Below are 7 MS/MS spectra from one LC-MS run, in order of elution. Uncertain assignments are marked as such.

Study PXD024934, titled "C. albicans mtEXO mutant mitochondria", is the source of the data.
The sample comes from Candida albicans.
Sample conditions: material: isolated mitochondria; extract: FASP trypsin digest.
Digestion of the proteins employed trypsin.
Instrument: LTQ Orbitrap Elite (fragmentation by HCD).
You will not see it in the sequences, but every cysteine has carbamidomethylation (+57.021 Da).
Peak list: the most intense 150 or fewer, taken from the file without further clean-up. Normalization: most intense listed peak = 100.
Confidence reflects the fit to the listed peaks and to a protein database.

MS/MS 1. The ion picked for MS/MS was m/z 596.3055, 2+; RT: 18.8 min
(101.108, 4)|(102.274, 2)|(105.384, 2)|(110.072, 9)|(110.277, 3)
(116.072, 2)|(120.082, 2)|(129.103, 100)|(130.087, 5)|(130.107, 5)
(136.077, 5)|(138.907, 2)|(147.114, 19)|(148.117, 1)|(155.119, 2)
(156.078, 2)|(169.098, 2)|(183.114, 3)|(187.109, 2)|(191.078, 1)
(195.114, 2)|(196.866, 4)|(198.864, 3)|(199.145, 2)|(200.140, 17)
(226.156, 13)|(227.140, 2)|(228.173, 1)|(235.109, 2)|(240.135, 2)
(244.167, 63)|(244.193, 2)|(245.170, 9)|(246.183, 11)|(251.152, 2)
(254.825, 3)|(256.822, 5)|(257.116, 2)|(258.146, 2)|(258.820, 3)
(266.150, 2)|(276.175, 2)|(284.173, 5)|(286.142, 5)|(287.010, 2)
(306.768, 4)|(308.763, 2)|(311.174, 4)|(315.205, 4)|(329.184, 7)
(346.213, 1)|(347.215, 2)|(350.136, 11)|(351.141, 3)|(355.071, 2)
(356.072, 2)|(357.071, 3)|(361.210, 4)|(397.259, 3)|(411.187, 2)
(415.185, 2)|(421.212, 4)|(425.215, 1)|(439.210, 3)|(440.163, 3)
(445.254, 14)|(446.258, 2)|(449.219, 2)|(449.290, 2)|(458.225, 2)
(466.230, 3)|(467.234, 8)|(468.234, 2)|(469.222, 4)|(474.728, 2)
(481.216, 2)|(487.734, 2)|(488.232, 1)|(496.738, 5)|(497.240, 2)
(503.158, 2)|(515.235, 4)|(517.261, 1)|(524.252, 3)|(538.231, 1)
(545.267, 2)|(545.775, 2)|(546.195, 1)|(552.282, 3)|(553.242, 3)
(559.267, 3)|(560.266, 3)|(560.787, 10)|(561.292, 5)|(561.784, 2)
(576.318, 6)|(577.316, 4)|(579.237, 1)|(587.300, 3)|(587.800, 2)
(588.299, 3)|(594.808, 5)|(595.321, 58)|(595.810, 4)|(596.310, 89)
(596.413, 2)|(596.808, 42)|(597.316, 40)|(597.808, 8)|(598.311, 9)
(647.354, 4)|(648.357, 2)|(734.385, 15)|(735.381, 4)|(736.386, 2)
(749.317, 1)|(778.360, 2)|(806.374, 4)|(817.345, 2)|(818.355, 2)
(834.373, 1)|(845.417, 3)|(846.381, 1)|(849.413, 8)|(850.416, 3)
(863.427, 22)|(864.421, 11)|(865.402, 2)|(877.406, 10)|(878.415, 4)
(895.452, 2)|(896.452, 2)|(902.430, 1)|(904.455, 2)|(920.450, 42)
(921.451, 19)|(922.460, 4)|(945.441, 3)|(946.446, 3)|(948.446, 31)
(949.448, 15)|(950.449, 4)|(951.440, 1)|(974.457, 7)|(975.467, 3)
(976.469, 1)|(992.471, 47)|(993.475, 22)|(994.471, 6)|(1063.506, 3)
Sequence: no confident match

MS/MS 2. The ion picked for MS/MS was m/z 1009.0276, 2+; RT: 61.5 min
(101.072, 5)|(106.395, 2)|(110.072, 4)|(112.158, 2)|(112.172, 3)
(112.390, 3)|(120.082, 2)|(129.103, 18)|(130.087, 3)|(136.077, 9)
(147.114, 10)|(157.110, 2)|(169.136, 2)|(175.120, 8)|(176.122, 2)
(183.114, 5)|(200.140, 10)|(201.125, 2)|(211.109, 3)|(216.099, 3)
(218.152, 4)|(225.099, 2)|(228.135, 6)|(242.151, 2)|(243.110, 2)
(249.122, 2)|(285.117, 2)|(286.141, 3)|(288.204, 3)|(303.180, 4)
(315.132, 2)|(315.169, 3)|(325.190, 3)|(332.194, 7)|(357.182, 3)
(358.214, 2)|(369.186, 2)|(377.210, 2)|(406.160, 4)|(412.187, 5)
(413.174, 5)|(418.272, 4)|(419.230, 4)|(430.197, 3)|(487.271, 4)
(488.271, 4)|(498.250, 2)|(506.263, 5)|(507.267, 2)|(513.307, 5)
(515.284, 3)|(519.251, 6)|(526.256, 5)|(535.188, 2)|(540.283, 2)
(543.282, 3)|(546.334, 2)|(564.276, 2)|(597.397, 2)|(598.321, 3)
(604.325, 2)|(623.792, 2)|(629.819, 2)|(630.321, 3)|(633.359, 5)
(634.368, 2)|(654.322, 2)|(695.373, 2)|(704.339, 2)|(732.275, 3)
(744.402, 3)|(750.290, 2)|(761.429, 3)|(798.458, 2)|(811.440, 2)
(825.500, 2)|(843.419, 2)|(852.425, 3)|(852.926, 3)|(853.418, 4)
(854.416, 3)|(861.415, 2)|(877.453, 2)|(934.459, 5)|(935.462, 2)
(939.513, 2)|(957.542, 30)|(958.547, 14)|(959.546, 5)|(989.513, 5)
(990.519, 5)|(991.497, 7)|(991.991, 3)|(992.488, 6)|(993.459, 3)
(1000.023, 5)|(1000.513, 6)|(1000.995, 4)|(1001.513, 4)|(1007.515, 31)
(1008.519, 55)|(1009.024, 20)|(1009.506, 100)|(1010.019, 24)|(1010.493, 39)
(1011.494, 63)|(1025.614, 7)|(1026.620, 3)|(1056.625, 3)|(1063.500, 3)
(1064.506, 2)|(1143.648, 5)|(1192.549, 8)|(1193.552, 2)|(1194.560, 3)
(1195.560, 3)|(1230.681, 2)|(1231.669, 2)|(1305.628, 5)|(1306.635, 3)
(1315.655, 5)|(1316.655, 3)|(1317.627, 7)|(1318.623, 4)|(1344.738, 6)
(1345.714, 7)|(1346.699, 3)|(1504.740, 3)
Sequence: QVSDIQNSSVPVQSQSIAK picked at isotope +2
Assignment confidence: 0.50
Other possibilities: QVSDIQN[Deamidated]SSVPVQSQSIAK picked at isotope +1 (confidence 0.40); QVSDIQ[Deamidated]NSSVPVQSQSIAK picked at isotope +1 (confidence 0.05)
Deamidation and a 13C precursor both add about 1 Da.
Labelled peaks for the first candidate: [(147.114, "y1"), (218.152, "y2"), (418.272, "y4"), (546.334, "y5"), (633.359, "y6"), (761.429, "y7"), (957.542, "y9"), (1056.625, "y10"), (1143.648, "y11"), (1230.681, "y12"), (1344.738, "y13"), (228.135, "b2"), (315.169, "b3"), (430.197, "b4"), (543.282, "b5"), (129.103, "y1-H2O"), (130.087, "y1-NH3"), (201.125, "y2-NH3"), (744.402, "y7-NH3"), (211.109, "b2-NH3"), (412.187, "b4-H2O"), (413.174, "b4-NH3"), (526.256, "b5-NH3"), (654.322, "b6-NH3"), (101.072, "a1"), (200.140, "a2"), (515.284, "a5"), (325.190, "int. PVQ"), (357.182, "int. DIQ"), (540.283, "int. PVQSQ"), (634.368, "y6 13C"), (958.547, "y9 13C"), (959.546, "y9 13C2")]

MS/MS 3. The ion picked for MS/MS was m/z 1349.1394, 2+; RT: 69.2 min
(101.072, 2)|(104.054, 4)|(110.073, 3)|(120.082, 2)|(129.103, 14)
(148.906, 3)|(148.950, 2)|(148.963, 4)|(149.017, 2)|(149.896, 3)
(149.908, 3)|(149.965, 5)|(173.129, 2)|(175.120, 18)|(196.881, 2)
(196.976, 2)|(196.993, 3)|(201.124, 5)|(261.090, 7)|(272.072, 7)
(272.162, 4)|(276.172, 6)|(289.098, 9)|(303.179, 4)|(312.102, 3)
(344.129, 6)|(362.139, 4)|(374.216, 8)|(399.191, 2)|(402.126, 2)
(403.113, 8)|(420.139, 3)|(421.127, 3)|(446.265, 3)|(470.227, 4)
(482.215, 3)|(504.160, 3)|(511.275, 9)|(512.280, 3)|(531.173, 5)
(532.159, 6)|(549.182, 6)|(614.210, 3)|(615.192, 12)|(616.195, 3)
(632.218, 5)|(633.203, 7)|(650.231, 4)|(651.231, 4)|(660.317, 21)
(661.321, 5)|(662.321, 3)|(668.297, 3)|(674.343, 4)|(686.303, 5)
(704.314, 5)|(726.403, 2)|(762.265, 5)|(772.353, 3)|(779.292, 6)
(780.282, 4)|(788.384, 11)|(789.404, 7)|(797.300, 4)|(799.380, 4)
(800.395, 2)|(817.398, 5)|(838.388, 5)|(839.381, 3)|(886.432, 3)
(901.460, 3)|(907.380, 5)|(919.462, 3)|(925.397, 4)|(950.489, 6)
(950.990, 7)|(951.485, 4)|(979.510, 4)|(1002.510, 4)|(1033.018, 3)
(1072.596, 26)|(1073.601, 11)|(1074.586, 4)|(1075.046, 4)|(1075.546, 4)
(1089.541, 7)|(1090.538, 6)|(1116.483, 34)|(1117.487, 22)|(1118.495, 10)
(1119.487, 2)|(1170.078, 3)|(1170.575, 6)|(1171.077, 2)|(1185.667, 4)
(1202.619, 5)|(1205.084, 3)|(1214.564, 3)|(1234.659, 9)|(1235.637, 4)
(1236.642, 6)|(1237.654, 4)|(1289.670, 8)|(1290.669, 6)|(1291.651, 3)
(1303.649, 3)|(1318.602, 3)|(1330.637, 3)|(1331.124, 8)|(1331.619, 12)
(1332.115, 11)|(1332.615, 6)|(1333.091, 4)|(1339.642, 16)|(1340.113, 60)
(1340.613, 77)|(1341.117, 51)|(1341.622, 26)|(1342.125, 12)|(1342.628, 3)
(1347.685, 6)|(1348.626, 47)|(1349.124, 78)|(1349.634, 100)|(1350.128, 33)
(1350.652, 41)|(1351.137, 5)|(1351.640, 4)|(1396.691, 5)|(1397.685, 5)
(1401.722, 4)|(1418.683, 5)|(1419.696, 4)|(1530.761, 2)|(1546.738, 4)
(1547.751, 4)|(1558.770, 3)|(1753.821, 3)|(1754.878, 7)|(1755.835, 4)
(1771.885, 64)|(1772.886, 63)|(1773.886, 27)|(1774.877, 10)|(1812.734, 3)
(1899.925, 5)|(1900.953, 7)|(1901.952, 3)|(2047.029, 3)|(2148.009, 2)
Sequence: QCMETFKPQQESLSTINYHAQR picked at isotope +1
Assignment confidence: 0.99
Other possibilities: none
Share of listed intensity explained: 47%; Bond coverage: 19 of 21
Labelled peaks: [(175.120, "y1"), (303.179, "y2"), (374.216, "y3"), (511.275, "y4"), (674.343, "y5"), (788.384, "y6"), (901.460, "y7"), (1002.510, "y8"), (1089.541, "y9"), (1202.619, "y10"), (1289.670, "y11"), (1418.683, "y12"), (1546.738, "y13"), (1771.885, "y15"), (886.432, "y15²⁺"), (950.489, "y16²⁺"), (2047.029, "y17"), (289.098, "b2"), (420.139, "b3"), (549.182, "b4"), (650.231, "b5"), (797.300, "b6"), (925.397, "b7"), (704.314, "b11²⁺"), (1754.878, "y15-NH3"), (272.072, "b2-NH3"), (402.126, "b3-H2O"), (403.113, "b3-NH3"), (531.173, "b4-H2O"), (532.159, "b4-NH3"), (632.218, "b5-H2O"), (633.203, "b5-NH3"), (779.292, "b6-H2O"), (780.282, "b6-NH3"), (907.380, "b7-H2O"), (839.381, "b14-NH3²⁺"), (101.072, "a1"), (1339.642, "precursor-H2O²⁺"), (1340.113, "precursor-NH3²⁺"), (173.129, "int. SL-CO"), (201.124, "int. SL"), (261.090, "int. ME"), (276.172, "int. FK"), (344.129, "int. MET-H2O"), (362.139, "int. MET"), (104.054, "Imm-M"), (110.073, "Imm-H"), (120.082, "Imm-F"), (512.280, "y4 13C"), (651.231, "b5 13C"), (950.990, "y16²⁺ 13C"), (951.485, "y16²⁺ 13C2"), (1090.538, "y9 13C"), (1290.669, "y11 13C"), (1340.613, "precursor-NH3²⁺ 13C"), (1341.117, "precursor-NH3²⁺ 13C2"), (1341.622, "precursor-NH3²⁺ 13C3"), (1419.696, "y12 13C"), (1547.751, "y13 13C"), (1772.886, "y15 13C"), (1773.886, "y15 13C2"), (1774.877, "y15 13C3")]

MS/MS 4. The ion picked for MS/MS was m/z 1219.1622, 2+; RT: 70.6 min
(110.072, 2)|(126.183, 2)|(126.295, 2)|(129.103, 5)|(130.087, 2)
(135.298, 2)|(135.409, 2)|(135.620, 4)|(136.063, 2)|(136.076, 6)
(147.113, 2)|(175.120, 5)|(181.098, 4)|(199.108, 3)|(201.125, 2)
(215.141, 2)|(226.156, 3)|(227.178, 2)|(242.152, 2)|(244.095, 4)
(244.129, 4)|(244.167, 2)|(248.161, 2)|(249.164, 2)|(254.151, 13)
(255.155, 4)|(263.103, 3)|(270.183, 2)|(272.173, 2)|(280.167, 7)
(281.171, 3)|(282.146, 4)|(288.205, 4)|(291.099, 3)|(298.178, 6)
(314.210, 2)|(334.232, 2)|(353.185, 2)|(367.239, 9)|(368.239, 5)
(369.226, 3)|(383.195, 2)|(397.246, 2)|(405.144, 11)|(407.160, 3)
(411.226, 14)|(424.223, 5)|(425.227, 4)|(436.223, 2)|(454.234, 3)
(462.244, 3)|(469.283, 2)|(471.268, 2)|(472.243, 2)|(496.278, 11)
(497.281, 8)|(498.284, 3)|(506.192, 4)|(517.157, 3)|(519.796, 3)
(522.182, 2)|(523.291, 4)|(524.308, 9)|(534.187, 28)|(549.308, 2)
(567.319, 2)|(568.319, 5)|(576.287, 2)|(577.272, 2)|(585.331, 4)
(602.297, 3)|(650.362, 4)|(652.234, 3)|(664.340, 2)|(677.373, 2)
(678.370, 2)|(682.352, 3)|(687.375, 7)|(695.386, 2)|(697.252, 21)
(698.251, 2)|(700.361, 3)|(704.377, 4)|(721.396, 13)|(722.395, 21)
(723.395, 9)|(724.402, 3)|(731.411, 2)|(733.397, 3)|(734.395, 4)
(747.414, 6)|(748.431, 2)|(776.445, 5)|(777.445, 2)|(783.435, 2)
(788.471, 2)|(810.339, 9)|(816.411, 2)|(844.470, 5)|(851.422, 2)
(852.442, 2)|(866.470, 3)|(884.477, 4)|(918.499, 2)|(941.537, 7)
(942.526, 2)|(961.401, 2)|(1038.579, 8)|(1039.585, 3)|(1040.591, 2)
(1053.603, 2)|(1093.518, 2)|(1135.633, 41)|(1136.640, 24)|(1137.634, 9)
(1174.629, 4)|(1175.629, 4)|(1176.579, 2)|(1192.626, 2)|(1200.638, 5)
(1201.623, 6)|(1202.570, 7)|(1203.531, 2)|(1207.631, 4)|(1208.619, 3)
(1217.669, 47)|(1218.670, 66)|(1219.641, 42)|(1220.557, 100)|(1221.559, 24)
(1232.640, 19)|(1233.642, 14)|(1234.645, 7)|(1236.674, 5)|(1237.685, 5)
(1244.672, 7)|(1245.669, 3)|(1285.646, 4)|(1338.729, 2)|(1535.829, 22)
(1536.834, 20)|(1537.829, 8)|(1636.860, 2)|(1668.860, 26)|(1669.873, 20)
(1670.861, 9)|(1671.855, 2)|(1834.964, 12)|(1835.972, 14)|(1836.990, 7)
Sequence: LLSSTTPTTPTTTPPPPPPPSPPR
Assignment confidence: 0.99
Other possibilities: none
Precursor error: +8.1 ppm; Share of listed intensity explained: 22%; Bond coverage: 15 of 23
Labelled peaks: [(175.120, "y1"), (272.173, "y2"), (369.226, "y3"), (650.362, "y6"), (747.414, "y7"), (844.470, "y8"), (941.537, "y9"), (1038.579, "y10"), (1135.633, "y11"), (1236.674, "y12"), (1535.829, "y15"), (1636.860, "y16"), (1834.964, "y18"), (227.178, "b2"), (314.210, "b3"), (1201.623, "b12"), (585.331, "b6-H2O"), (783.435, "b8-H2O"), (884.477, "b9-H2O"), (282.146, "int. PPS"), (1039.585, "y10 13C"), (1040.591, "y10 13C2"), (1136.640, "y11 13C"), (1137.634, "y11 13C2"), (1237.685, "y12 13C"), (1536.834, "y15 13C"), (1537.829, "y15 13C2"), (1835.972, "y18 13C"), (1836.990, "y18 13C2")]

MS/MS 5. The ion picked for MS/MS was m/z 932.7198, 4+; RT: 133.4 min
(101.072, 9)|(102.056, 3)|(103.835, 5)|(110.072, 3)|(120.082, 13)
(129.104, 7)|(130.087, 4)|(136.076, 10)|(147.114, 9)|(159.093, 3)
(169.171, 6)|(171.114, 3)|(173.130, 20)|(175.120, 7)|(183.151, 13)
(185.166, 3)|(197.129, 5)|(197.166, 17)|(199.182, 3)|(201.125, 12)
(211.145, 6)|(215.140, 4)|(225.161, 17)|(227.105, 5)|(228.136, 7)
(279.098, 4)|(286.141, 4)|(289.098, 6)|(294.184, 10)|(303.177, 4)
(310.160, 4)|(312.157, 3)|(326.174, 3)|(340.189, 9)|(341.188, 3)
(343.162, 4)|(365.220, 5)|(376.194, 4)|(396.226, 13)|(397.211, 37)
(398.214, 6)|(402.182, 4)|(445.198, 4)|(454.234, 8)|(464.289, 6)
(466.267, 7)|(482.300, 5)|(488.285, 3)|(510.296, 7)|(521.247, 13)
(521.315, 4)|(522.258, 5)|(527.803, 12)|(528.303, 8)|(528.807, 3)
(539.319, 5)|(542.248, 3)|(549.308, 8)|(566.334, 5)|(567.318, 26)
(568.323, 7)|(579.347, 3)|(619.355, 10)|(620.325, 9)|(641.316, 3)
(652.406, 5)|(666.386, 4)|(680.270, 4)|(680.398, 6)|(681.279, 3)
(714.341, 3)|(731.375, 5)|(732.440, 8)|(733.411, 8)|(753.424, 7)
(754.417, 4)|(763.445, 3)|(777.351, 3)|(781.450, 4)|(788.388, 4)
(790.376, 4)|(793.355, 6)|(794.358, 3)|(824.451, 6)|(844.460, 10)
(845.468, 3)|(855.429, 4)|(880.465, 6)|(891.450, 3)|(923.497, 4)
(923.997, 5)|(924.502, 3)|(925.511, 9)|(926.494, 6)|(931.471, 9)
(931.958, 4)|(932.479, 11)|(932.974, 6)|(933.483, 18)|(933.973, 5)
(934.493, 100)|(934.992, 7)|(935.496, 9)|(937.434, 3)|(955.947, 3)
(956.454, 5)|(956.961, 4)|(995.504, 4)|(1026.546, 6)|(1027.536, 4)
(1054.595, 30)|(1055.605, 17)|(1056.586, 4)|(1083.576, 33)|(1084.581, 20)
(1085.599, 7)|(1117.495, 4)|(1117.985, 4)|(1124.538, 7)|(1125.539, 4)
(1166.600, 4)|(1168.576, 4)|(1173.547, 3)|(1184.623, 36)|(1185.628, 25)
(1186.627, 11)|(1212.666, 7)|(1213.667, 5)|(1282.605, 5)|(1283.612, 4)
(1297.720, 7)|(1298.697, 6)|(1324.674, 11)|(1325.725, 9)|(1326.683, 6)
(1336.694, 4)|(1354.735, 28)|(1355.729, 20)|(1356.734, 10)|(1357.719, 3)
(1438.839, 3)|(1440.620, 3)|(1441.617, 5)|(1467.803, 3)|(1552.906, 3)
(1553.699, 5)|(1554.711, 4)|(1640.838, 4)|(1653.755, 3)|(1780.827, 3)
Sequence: YDICQLPSNSPIEDDRAEEIVQVPILQDNNIK picked at isotope +2
Assignment confidence: 0.50
Other possibilities: YDICQLPSN[Deamidated]SPIEDDRAEEIVQVPILQDNNIK picked at isotope +1 (confidence 0.05); something else (confidence 0.45)
Deamidation and a 13C precursor both add about 1 Da.
Labelled peaks for the first candidate: [(147.114, "y1"), (488.285, "y4"), (731.375, "y6"), (844.460, "y7"), (1054.595, "y9"), (527.803, "y9²⁺"), (891.450, "y31⁴⁺"), (279.098, "b2"), (680.270, "b5"), (793.355, "b6"), (1173.547, "b20²⁺"), (129.104, "y1-H2O"), (130.087, "y1-NH3"), (714.341, "y6-NH3"), (101.072, "Imm-Q"), (102.056, "Imm-E"), (136.076, "Imm-Y"), (528.303, "y9²⁺ 13C"), (528.807, "y9²⁺ 13C2"), (681.279, "b5 13C"), (794.358, "b6 13C"), (845.468, "y7 13C"), (1055.605, "y9 13C")]

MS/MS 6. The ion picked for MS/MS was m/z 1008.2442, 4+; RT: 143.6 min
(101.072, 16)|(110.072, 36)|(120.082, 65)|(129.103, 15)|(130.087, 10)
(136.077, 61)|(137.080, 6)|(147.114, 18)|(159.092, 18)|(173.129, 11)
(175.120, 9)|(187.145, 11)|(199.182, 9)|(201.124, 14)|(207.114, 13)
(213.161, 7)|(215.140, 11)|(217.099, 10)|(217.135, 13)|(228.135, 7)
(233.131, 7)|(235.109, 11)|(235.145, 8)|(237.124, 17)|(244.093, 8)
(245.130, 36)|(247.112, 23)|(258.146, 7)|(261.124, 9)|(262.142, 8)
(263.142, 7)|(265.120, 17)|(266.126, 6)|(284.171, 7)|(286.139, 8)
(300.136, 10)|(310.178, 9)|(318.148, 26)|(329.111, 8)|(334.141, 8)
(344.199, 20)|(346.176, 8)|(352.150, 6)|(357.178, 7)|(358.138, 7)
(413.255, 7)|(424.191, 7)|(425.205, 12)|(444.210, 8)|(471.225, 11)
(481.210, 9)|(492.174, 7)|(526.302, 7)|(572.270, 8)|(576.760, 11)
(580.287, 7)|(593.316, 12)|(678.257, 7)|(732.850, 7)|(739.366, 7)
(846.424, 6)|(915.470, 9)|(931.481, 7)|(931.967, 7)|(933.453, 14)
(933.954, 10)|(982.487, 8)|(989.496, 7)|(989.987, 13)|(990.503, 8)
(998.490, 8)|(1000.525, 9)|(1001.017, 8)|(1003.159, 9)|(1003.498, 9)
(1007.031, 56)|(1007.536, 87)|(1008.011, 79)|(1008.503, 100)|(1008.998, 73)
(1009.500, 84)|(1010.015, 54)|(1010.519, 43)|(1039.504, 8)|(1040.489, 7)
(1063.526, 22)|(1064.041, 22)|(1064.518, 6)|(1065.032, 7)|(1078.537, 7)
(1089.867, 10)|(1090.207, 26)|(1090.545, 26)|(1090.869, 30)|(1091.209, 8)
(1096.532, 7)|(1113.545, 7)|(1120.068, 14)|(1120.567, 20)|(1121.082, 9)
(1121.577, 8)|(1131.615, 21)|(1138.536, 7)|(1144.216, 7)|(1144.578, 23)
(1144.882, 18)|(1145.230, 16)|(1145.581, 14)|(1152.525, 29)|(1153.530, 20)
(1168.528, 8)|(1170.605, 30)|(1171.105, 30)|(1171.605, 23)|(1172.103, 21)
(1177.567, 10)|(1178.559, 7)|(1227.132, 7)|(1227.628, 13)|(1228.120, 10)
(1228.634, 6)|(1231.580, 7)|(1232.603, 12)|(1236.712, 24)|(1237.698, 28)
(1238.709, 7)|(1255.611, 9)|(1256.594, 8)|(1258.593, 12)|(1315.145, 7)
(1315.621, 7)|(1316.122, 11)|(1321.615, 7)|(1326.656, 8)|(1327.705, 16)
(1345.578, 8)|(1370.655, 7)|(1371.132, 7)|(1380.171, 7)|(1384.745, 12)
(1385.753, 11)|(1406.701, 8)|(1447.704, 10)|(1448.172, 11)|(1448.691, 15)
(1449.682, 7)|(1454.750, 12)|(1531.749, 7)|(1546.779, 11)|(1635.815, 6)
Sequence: FSTYVYPYIHQLYQFTDVAEVHAHEHLSQVYDK picked at isotope +2
Assignment confidence: 0.98
Other possibilities: none
Share of listed intensity explained: 23%; Bond coverage: 18 of 32
Labelled peaks: [(147.114, "y1"), (262.142, "y2"), (425.205, "y3"), (739.366, "y6"), (989.496, "y8"), (1255.611, "y10"), (1326.656, "y11"), (846.424, "y14²⁺"), (931.481, "y16²⁺"), (1039.504, "y18²⁺"), (1258.593, "y21²⁺"), (1315.145, "y22²⁺"), (1447.704, "y24²⁺"), (1003.159, "y25³⁺"), (1089.867, "y27³⁺"), (1144.216, "y28³⁺"), (1231.580, "y30³⁺"), (235.109, "b2"), (129.103, "y1-H2O"), (130.087, "y1-NH3"), (1370.655, "y23-NH3²⁺"), (217.099, "b2-H2O"), (318.148, "b3-H2O"), (481.210, "b4-H2O"), (580.287, "b5-H2O"), (207.114, "a2"), (286.139, "int. DVA"), (334.141, "int. STY-H2O"), (352.150, "int. STY"), (424.191, "int. YPY"), (101.072, "Imm-Q"), (110.072, "Imm-H"), (120.082, "Imm-F"), (136.077, "Imm-Y"), (137.080, "Imm-Y 13C"), (990.503, "y8 13C"), (1003.498, "y25³⁺ 13C"), (1090.207, "y27³⁺ 13C"), (1090.545, "y27³⁺ 13C2")]

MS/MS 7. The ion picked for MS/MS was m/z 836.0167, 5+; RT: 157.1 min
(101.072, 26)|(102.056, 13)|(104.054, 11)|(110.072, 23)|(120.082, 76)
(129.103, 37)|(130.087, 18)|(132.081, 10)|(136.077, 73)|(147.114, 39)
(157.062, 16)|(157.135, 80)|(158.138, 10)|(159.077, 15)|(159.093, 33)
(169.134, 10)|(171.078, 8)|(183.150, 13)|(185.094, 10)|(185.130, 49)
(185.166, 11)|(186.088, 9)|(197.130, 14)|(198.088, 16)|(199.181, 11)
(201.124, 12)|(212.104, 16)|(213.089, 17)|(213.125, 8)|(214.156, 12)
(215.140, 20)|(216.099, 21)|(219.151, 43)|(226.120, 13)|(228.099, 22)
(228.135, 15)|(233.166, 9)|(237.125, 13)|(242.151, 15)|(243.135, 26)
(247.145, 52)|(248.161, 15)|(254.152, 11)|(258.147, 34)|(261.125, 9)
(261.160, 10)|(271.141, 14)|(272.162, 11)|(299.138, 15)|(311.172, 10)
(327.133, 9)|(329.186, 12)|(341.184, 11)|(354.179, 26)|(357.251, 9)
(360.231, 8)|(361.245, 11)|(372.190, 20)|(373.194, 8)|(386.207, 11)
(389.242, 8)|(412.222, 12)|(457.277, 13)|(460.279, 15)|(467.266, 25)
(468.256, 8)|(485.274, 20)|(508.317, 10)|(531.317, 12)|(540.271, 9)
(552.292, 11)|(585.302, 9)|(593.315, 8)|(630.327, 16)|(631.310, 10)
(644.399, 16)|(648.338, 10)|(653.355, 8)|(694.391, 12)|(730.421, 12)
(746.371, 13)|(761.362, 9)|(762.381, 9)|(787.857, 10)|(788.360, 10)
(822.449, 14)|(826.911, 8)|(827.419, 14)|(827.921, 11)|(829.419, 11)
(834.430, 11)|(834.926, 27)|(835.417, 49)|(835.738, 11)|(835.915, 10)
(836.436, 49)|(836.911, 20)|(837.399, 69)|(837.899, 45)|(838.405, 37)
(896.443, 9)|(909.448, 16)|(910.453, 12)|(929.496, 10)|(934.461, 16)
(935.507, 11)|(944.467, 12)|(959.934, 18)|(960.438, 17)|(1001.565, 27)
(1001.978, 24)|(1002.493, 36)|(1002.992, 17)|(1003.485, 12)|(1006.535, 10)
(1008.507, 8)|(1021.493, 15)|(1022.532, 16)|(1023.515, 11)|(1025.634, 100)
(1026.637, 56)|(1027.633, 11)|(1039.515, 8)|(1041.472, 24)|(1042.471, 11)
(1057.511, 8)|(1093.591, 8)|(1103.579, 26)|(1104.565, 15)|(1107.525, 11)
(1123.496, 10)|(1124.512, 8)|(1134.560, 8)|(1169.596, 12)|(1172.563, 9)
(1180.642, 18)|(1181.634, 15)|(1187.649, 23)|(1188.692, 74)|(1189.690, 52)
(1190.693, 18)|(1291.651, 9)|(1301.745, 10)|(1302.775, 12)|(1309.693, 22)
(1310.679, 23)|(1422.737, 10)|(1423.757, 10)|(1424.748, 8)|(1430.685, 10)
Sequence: AISSAPDGSVFLLHACAHNPTGLDPNQSQWDEILAALEK picked at isotope +3
Assignment confidence: 0.25
Other possibilities: AISSAPDGSVFLLHACAHNPTGLDPN[Deamidated]QSQWDEILAALEK picked at isotope +2 (confidence 0.15); AISSAPDGSVFLLHACAHN[Deamidated]PTGLDPNQSQWDEILAALEK picked at isotope +2 (confidence 0.05); something else (confidence 0.55)
Deamidation and a 13C precursor both add about 1 Da.
Labelled peaks for the first candidate: [(147.114, "y1"), (389.242, "y3"), (460.279, "y4"), (531.317, "y5"), (644.399, "y6"), (1001.565, "y9"), (1187.649, "y10"), (185.130, "b2"), (272.162, "b3"), (1023.515, "b20²⁺"), (129.103, "y1-H2O"), (130.087, "y1-NH3"), (258.147, "y2-H2O"), (1104.565, "y20-NH3²⁺"), (254.152, "b3-H2O"), (341.184, "b4-H2O"), (412.222, "b5-H2O"), (157.135, "a2"), (835.417, "precursor⁵⁺"), (327.133, "int. DPN"), (360.231, "int. VFL"), (101.072, "Imm-Q"), (102.056, "Imm-E"), (110.072, "Imm-H"), (120.082, "Imm-F"), (159.093, "Imm-W"), (158.138, "a2 13C")]